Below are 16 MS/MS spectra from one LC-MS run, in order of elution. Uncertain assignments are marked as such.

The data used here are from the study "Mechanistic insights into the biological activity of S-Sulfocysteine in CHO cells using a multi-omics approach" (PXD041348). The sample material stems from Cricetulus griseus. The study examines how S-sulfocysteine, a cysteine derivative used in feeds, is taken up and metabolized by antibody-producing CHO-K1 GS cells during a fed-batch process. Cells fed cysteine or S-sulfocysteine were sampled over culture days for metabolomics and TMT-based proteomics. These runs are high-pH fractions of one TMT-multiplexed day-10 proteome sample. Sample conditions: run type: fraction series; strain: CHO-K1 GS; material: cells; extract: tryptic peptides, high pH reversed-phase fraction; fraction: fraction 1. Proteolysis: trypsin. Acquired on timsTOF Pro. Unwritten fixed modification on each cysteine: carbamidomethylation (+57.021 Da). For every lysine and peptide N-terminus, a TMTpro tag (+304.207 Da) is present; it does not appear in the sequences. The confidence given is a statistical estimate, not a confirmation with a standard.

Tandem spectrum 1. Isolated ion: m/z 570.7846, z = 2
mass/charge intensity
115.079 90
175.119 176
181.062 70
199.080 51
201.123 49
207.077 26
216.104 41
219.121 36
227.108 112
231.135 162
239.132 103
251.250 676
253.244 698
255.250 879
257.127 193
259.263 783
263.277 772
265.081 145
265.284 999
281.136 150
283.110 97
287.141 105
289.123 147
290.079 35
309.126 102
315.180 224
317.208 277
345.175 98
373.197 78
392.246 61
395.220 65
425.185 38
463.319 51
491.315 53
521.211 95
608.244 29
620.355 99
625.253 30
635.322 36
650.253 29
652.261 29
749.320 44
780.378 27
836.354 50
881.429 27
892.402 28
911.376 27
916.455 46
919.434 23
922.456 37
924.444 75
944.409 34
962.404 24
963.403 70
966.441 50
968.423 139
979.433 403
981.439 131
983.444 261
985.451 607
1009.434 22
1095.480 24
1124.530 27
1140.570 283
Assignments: {"175.119": "y1 +R", "521.211": "y4 +CEG", "650.253": "y5 +E", "749.320": "y6 +V", "392.246": "b1 +S", "491.315": "b2 +V", "620.355": "b3 +E", "780.378": "b4 +C", "966.441": "b6 +EG", "463.319": "a2"}
Interpretation: SVECEGR, probability 0.50

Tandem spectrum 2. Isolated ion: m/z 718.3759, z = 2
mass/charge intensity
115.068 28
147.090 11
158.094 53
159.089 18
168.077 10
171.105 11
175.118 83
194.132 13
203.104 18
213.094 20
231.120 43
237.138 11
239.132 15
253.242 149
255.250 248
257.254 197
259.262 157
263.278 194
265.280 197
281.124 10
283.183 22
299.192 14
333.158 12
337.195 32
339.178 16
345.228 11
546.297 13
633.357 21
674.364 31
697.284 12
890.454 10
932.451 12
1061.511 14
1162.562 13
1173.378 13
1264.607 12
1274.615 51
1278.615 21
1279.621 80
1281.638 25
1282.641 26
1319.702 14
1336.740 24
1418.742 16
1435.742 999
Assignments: {"175.118": "y1 +R", "345.228": "y3 +AV", "546.297": "y6 +GGS", "674.364": "y7 +Q", "932.451": "y9 +EE", "633.357": "b3 +AQE", "890.454": "b5 +EQ", "1162.562": "b9", "158.094": "y1-NH3", "1435.742": "precursor"}
Interpretation: AQEEQGGSAVR, probability 0.90
Error: -1.1 ppm

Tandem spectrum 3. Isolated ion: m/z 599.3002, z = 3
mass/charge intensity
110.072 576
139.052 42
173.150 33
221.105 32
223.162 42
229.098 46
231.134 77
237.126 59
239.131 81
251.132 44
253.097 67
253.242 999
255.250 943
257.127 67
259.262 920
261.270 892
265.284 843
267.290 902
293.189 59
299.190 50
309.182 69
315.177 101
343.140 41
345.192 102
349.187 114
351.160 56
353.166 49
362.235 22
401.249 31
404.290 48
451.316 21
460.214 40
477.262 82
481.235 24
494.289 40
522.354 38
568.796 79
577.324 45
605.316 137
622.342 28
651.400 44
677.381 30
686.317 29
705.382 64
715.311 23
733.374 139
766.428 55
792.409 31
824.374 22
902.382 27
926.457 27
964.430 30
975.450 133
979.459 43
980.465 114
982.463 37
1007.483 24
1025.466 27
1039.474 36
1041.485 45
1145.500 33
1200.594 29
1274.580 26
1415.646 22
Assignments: {"451.316": "y1 +K", "522.354": "y2 +A", "651.400": "y3 +E", "766.428": "y4 +D", "926.457": "y5 +C", "362.235": "b1 +G", "477.262": "b2 +D", "605.316": "b3 +Q", "733.374": "b4 +Q", "1145.500": "b7 +HCD", "577.324": "a3", "705.382": "a4", "110.072": "H immonium"}
Interpretation: GDQQHCDEAK, probability 0.90
Error: -1.6 ppm

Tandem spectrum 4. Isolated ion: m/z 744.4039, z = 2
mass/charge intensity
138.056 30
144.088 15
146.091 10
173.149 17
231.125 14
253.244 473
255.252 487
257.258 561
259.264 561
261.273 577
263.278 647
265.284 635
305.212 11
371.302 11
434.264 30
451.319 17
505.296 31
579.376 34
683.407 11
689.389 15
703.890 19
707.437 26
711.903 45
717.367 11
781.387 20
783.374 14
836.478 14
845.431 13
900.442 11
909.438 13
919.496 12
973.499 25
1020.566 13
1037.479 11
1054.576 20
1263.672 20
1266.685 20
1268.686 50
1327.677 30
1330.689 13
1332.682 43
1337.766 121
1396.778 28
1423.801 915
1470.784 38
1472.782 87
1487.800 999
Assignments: {"451.319": "y1 +K", "579.376": "y2 +Q", "707.437": "y3 +Q", "836.478": "y4 +E", "434.264": "b1 +E", "505.296": "b2 +A", "781.387": "b4 +M[Oxidation]E", "909.438": "b5 +Q", "1037.479": "b6 +Q", "845.431": "b5-CH4SO", "1487.800": "precursor", "305.212": "intact tag"}
Interpretation: EAM[Oxidation]EQQK, probability 0.85
Error: -1.0 ppm

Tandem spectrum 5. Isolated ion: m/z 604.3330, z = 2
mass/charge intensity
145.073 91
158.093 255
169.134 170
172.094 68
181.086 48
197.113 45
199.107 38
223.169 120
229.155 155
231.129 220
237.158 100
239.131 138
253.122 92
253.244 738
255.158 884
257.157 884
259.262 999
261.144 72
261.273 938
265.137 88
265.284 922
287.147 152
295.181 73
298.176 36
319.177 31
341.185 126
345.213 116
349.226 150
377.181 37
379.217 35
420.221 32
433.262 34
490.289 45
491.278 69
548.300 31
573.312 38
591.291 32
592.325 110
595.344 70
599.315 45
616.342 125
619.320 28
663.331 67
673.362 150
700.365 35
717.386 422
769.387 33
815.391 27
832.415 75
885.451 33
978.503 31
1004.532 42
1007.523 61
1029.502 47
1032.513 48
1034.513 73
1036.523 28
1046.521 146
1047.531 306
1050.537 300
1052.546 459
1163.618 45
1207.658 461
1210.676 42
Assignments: {"319.177": "y3 +SGR", "420.221": "y4 +T", "616.342": "y6 +PV", "717.386": "y7 +T", "832.415": "y8 +D", "491.278": "b2 +AD", "592.325": "b3 +T", "158.093": "y1-NH3", "599.315": "y6-NH3", "700.365": "y7-NH3", "815.391": "y8-NH3", "1207.658": "precursor"}
Interpretation: ADTPVTSGR, probability 0.75

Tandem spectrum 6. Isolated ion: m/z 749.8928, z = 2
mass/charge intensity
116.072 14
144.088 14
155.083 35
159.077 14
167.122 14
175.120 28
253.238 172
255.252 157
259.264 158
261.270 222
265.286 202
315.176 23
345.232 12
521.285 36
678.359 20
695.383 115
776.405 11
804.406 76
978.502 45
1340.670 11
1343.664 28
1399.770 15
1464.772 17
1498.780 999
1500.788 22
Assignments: {"175.120": "y1 +R", "695.383": "y7", "978.502": "y10 +PGE", "521.285": "b2 +SE", "804.406": "b5 +PGE", "315.176": "y3-H2O", "678.359": "y7-NH3", "1498.780": "precursor"}
Interpretation: SEPGEPPPASAR, probability 0.80

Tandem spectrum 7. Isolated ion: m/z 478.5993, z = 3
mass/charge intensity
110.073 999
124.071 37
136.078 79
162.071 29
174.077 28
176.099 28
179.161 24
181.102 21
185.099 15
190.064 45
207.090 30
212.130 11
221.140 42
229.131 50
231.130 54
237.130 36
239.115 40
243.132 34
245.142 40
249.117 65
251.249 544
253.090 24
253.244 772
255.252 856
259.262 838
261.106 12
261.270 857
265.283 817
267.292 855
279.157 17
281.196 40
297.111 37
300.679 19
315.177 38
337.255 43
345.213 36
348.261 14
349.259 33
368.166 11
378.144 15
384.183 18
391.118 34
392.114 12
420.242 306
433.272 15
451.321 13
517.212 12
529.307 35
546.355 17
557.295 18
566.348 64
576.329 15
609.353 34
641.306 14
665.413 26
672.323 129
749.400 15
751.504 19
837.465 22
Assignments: {"451.321": "y1 +K", "566.348": "y2 +D", "665.413": "y3 +V", "420.242": "b1 +D", "557.295": "b2 +H", "279.157": "b2^2+", "672.323": "b3 +D", "529.307": "a2", "110.073": "H immonium"}
Interpretation: DHDPVDK, probability 0.55

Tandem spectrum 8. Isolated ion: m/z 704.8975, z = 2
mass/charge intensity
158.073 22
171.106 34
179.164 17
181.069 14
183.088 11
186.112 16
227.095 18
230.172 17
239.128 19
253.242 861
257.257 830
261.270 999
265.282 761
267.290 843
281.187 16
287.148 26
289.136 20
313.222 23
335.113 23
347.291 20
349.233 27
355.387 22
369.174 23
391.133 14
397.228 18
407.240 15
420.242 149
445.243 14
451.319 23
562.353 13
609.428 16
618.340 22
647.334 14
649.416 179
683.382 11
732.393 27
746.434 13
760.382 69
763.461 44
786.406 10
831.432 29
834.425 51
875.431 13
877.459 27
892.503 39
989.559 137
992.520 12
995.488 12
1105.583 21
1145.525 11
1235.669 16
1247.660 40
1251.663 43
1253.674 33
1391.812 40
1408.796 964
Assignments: {"451.319": "y1 +K", "649.416": "y3 +PT", "763.461": "y4 +N", "892.503": "y5 +E", "989.559": "y6 +P", "420.242": "b1 +D", "760.382": "b4 +PEN", "746.434": "y4-NH3", "618.340": "a3", "1408.796": "precursor"}
Interpretation: DPENPTK, probability 0.85
Error: -3.6 ppm

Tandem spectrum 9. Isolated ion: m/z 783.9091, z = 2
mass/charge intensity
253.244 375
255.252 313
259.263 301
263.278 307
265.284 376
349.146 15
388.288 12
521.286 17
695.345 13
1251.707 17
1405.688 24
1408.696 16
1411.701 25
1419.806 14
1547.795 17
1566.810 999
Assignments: {"521.286": "b2 +TD", "695.345": "b4 +SS", "1566.810": "precursor"}
Interpretation: TDSSYEEK, probability 0.45

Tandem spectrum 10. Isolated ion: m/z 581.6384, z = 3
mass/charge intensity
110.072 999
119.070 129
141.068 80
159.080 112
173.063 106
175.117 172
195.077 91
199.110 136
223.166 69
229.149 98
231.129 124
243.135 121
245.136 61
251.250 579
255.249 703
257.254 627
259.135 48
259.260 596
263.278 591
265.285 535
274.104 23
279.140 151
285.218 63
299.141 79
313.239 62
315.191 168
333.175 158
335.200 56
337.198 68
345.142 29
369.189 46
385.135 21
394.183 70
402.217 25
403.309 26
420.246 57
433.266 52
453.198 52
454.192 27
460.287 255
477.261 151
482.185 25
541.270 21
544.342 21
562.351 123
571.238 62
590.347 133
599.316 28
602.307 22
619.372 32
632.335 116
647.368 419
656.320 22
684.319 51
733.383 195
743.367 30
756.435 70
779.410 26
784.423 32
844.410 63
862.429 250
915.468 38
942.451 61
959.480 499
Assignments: {"175.117": "y1 +R", "460.287": "y4 +AIT", "632.335": "y6 +GD", "733.383": "y7 +T", "862.429": "y8 +E", "959.480": "y9 +P", "420.246": "b1 +D", "477.261": "b2 +G", "590.347": "b3 +L", "647.368": "b4 +G", "784.423": "b5 +H", "844.410": "y8-H2O", "942.451": "y9-NH3", "562.351": "a3", "619.372": "a4", "756.435": "a5", "274.104": "internal TGD", "345.142": "internal TGDA", "571.238": "internal PETGDA", "110.072": "H immonium"}
Interpretation: DGLGHPETGDAITR, probability 0.99
Error: +0.8 ppm

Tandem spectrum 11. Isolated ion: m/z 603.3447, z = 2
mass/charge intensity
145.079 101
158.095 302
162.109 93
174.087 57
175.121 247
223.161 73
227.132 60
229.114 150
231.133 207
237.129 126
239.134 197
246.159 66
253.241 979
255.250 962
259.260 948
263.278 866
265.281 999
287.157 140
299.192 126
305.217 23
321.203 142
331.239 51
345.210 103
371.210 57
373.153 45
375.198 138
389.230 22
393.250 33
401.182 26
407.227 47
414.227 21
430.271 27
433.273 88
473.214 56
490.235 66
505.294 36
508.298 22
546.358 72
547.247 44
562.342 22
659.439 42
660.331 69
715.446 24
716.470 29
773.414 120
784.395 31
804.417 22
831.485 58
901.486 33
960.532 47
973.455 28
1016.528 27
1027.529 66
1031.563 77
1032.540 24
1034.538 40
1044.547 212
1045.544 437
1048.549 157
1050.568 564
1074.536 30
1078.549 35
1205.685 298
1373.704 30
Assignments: {"175.121": "y1 +R", "246.159": "y2 +A", "375.198": "y3 +E", "547.247": "y5 +GD", "660.331": "y6 +L", "773.414": "y7 +I", "433.273": "b1 +Q", "546.358": "b2 +I", "659.439": "b3 +L", "716.470": "b4 +G", "831.485": "b5 +D", "960.532": "b6 +E", "1031.563": "b7 +A", "158.095": "y1-NH3", "1205.685": "precursor", "305.217": "intact tag"}
Interpretation: QILGDEAR, probability 0.90
Error: +1.0 ppm

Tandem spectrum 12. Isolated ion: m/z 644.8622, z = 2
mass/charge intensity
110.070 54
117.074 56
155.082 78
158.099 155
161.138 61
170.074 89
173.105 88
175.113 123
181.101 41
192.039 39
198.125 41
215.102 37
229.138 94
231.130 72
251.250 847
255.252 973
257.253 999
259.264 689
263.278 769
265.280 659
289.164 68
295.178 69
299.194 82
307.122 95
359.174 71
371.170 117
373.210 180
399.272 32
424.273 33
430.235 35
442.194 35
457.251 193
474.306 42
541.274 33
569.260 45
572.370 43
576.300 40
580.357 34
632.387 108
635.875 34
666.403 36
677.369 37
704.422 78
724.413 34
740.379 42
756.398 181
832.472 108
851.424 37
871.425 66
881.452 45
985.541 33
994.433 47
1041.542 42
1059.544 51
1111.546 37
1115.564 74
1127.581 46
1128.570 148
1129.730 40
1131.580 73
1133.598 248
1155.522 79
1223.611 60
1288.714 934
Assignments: {"457.251": "y4", "756.398": "y7 +VAE", "871.425": "y8 +D", "632.387": "b3 +IDV", "832.472": "b5 +AE", "1288.714": "precursor"}
Interpretation: IDVAEPGQR, probability 0.55

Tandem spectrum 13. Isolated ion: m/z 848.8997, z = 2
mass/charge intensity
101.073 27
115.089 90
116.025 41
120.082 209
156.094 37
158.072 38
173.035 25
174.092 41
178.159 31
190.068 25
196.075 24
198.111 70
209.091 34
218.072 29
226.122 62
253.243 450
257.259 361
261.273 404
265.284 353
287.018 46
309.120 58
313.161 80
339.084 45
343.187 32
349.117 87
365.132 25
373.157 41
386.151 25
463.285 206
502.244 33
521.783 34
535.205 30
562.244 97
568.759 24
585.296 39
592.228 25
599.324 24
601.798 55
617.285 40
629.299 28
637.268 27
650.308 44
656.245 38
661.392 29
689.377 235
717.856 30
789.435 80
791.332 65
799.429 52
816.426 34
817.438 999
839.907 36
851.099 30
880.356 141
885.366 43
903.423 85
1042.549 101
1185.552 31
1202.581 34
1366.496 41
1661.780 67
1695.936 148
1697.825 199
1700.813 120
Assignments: {"880.356": "y8", "463.285": "b2 +GT", "689.377": "b4 +PE", "817.438": "b5 +Q", "1042.549": "b7 +PQ", "1202.581": "b8 +C", "799.429": "b5-H2O", "1185.552": "b8-NH3", "386.151": "internal PQC", "120.082": "F immonium"}
Interpretation: GTPEQPQCGFSNA, probability 0.75

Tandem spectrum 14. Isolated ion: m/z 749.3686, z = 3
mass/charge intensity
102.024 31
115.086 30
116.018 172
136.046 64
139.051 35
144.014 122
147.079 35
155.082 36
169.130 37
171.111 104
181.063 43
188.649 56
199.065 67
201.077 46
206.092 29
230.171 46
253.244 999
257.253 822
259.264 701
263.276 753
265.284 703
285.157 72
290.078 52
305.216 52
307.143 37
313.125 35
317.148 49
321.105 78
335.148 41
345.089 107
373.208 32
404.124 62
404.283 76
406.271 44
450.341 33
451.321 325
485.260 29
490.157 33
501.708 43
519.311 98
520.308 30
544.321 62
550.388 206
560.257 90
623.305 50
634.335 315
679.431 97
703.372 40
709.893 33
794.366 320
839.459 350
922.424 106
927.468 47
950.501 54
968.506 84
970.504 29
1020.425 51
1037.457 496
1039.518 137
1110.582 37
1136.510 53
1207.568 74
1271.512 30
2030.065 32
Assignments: {"451.321": "y1 +K", "550.388": "y2 +V", "679.431": "y3 +E", "839.459": "y4 +C", "968.506": "y5 +E", "1110.582": "y7 +AA", "404.283": "b1 +V", "519.311": "b2 +D", "634.335": "b3 +D", "794.366": "b4 +C", "922.424": "b5 +Q", "1037.457": "b6 +D", "1136.510": "b7 +V", "1207.568": "b8 +A", "950.501": "y5-H2O", "1020.425": "b6-NH3", "404.124": "internal DCQ", "490.157": "internal AECE", "305.216": "intact tag"}
Interpretation: VDDCQDVAAECEVK, probability 0.99
Error: -0.5 ppm

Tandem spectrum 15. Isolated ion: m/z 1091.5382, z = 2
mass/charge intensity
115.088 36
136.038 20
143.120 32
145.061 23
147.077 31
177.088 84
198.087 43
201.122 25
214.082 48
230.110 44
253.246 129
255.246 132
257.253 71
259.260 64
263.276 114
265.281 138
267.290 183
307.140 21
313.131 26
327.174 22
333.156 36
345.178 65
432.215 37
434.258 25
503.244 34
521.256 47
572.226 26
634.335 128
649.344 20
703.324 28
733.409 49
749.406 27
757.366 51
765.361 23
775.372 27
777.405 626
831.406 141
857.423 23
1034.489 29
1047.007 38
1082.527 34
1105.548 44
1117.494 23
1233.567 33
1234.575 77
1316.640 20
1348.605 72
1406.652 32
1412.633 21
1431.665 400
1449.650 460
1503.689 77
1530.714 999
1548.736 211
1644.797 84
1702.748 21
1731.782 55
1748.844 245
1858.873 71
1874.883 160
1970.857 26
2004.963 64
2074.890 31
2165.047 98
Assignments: {"177.088": "y2 +SA", "521.256": "y6", "634.335": "y7 +L", "733.409": "y8 +V", "434.258": "b1 +E", "649.344": "b3 +QS", "777.405": "b4 +Q", "1034.489": "b6 +PC", "1105.548": "b7 +A", "1234.575": "b8 +E", "1348.605": "b9 +N", "1449.650": "b10 +T", "1548.736": "b11 +V", "1748.844": "b13 +LS", "503.244": "y6-H2O", "1731.782": "y17-NH3", "857.423": "b5-NH3", "1431.665": "b10-H2O", "1530.714": "b11-H2O", "1644.797": "b12-NH3", "1874.883": "b15-H2O", "749.406": "a4", "1082.527": "precursor-H2O^2+", "145.061": "internal SG", "201.122": "internal TV", "345.178": "internal LSSG"}
Interpretation: EQSQPCAENTVLSSGLSA, probability 0.99
Error: +3.4 ppm

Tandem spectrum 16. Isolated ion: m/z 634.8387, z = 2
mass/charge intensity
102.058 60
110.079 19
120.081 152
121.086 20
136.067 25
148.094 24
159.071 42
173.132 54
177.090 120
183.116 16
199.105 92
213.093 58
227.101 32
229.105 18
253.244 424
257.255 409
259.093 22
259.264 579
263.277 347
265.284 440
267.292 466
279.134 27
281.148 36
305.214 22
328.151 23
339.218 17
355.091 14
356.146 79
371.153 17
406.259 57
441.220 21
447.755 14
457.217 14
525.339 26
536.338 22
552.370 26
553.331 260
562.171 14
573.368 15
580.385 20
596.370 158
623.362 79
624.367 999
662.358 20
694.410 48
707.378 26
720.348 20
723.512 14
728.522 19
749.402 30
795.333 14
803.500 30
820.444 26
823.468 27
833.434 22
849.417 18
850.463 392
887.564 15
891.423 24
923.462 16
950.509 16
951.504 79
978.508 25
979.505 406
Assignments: {"406.259": "b1 +T", "553.331": "b2 +F", "624.367": "b3 +A", "850.463": "b5 +PE", "979.505": "b6 +E", "525.339": "a2", "596.370": "a3", "951.504": "a6", "356.146": "internal PEE", "120.081": "F immonium", "305.214": "intact tag", "121.086": "F immonium 13C"}
Interpretation: TFAPEEISA, probability 0.95
Error: +0.6 ppm